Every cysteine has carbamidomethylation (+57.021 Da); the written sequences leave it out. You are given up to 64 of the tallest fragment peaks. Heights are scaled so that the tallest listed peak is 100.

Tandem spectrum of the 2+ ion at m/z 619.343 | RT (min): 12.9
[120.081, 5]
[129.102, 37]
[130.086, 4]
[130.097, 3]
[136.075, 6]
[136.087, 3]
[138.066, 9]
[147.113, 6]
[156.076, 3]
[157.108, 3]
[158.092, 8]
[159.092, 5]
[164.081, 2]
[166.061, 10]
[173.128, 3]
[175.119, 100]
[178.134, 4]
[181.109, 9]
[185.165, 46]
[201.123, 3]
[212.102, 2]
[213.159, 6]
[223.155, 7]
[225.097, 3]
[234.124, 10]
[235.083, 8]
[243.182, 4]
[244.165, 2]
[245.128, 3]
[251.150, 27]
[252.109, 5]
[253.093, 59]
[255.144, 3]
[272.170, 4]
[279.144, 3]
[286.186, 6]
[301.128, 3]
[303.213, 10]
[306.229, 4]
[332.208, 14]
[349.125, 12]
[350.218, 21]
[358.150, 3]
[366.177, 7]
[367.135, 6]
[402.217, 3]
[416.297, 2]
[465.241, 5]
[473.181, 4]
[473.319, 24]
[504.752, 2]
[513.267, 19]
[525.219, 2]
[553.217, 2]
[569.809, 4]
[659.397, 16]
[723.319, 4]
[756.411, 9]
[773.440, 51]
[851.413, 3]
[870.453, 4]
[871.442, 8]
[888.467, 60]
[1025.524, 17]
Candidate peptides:
* VLHDNWGIKR, probability 0.99
Calculated monoisotopic mass: 1236.6727 Da | Intensity explained: 75% | From protein: Glyceraldehyde-3-phosphate dehydrogenase (ACCUM_1152, A0A5S4ET01) | Order not shown by the fragments: none
Explained peaks:
- 157.108: y1-H2O
- 158.092: y1-NH3
- 159.092: imm W
- 175.119: y1
- 185.165: a2
- 213.159: b2
- 223.155: internal-LH-CO
- 225.097: internal-HD-CO
- 251.150: internal-LH
- 253.093: internal-HD
- 286.186: y2-NH3
- 301.128: internal-NW
- 303.213: y2
- 332.208: b3-H2O
- 350.218: b3
- 358.150: internal-NWG
- 366.177: internal-LHD
- 367.135: internal-HDN
- 416.297: y3
- 465.241: b4
- 473.319: y4
- 504.752: y8-NH3 2+
- 513.267: y8 2+
- 553.217: internal-HDNW
- 569.809: y9 2+
- 659.397: y5
- 756.411: y6-NH3
- 773.440: y6
- 870.453: y7-H2O
- 871.442: y7-NH3
- 888.467: y7
- 1025.524: y8

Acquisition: Experimental condition: organism: wastewater treatment plant microbial community; extract: total protein, tryptic peptides. Enzyme: trypsin. Measured on Q Exactive Plus (HCD).